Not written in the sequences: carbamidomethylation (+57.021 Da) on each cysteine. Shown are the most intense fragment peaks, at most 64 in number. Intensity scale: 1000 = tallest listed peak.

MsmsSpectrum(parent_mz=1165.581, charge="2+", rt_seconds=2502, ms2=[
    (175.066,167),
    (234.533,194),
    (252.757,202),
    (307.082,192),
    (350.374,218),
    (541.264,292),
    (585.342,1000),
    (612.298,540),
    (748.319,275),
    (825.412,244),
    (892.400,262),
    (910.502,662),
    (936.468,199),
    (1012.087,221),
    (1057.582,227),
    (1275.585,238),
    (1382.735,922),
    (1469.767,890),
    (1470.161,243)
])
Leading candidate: FVDEQEISPEVFPIDPALQ(deam)R [85%]
Modified residues: deamidation on Q19; Monoisotopic mass: 2329.1478 Da; Organism: Ferrimicrobium acidiphilum
Interpreted peaks: y5 585.342, b6 748.319, y8 910.502, y9 1057.582, y12 1382.735, y13 1469.767

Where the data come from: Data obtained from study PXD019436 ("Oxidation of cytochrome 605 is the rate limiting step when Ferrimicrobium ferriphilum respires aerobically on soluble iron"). The sample under study is from Ferrimicrobium acidiphilum DSM 19497. Sample details: strain: DSM 19497; material: cells. Proteolysis: trypsin. The spectra come from Orbitrap Fusion, and fragmentation was by HCD.